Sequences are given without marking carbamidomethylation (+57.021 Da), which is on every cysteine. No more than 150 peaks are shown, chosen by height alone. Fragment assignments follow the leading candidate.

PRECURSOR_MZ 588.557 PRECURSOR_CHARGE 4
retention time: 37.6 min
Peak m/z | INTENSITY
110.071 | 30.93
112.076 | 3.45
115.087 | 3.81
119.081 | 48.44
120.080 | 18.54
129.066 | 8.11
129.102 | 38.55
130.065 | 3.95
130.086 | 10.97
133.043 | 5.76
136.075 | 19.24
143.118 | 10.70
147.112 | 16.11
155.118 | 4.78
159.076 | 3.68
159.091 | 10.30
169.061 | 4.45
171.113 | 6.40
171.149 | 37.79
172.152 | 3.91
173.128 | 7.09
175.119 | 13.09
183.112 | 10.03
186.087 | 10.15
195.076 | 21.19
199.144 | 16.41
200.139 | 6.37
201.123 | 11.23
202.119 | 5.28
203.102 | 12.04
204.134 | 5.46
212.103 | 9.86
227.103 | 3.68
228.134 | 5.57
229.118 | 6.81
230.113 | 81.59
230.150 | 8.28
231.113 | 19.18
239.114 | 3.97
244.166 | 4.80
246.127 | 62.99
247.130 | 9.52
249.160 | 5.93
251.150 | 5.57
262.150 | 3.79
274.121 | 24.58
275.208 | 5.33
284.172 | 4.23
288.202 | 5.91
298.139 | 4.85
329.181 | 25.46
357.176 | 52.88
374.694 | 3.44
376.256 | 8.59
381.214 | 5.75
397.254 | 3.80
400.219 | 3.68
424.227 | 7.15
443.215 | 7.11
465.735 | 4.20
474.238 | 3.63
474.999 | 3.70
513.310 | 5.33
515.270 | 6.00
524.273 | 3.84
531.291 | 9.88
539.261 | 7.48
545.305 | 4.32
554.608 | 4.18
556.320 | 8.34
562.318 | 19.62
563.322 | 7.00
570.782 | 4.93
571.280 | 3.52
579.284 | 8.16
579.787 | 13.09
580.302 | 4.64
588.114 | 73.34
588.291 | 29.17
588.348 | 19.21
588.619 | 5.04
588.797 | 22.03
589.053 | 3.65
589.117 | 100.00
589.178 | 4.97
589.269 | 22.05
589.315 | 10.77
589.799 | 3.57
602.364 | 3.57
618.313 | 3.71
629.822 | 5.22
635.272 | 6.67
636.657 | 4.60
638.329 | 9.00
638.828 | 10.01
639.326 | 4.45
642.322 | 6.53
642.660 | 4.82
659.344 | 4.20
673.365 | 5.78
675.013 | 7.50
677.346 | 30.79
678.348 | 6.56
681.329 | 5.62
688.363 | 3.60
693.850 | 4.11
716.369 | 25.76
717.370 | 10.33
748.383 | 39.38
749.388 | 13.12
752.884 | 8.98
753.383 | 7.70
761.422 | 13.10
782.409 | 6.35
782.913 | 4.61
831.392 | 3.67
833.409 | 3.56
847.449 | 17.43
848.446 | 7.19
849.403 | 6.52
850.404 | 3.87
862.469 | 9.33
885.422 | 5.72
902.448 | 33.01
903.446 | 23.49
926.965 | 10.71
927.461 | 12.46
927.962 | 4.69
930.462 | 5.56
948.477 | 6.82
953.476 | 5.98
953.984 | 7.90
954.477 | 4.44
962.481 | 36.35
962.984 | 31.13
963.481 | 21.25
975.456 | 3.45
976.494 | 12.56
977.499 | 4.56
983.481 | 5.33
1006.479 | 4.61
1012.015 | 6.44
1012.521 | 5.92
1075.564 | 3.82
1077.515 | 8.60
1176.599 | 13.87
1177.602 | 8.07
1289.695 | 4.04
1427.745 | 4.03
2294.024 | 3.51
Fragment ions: 147.112 -> y1 +K; 275.208 -> y2 +K; 376.256 -> y3 +T; 562.318 -> y5 +GE; 677.346 -> y6 +D; 748.383 -> y7 +A; 374.694 -> y7 2+; 847.449 -> y8 +V; 424.227 -> y8 2+; 976.494 -> y9 +E; 1075.564 -> y10 +V; 1176.599 -> y11 +T; 1289.695 -> y12 +L; 782.409 -> y14 2+ +HH; 926.965 -> y17 2+ +GTM; 618.313 -> y17 3+; 962.481 -> y18 2+ +A; 1012.015 -> y19 2+ +V; 675.013 -> y19 3+; 230.113 -> b2 +TQ; 329.181 -> b3 +V; 638.828 -> b12 2+; 688.363 -> b13 2+ +V; 752.884 -> b14 2+ +E; 129.102 -> y1-H2O; 130.086 -> y1-NH3; 953.476 -> y18-H2O 2+; 212.103 -> b2-H2O; 579.787 -> b11-NH3 2+; 629.822 -> b12-H2O 2+; 202.119 -> a2; 228.134 -> internal-VAG; 110.071 -> immonium H; 563.322 -> y5 13C; 639.326 -> b12 2+ 13C; 678.348 -> y6 13C; 749.388 -> y7 13C; 753.383 -> b14 2+ 13C; 782.913 -> y14 2+ 13C; 848.446 -> y8 13C; 927.461 -> y17 2+ 13C; 927.962 -> y17 2+ 13C2; 953.984 -> y18-H2O 2+ 13C; 954.477 -> y18-H2O 2+ 13C2; 962.984 -> y18 2+ 13C; 963.481 -> y18 2+ 13C2; 977.499 -> y9 13C; 1012.521 -> y19 2+ 13C; 1177.602 -> y11 13C
Proposed peptide: TQVVAGTMHHLTVEVADGETKK
Estimated confidence: almost certain, 99%
Modified residues: none
Elemental formula: C100H167N29O34S
Backbone bonds with an ion: 16 of 21
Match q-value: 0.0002
Precursor neutral mass: 2350.199 Da

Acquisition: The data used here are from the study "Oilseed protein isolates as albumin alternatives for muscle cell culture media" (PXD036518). Sample conditions: organism: Brassica napus; material: rapeseed protein isolate; extract: alkaline extraction, acid precipitation, soluble at pH 7.2, ultrafiltration 3 kDa. For digestion, trypsin was used. The instrument in this experiment was Orbitrap Exploris 480; ions were fragmented by HCD.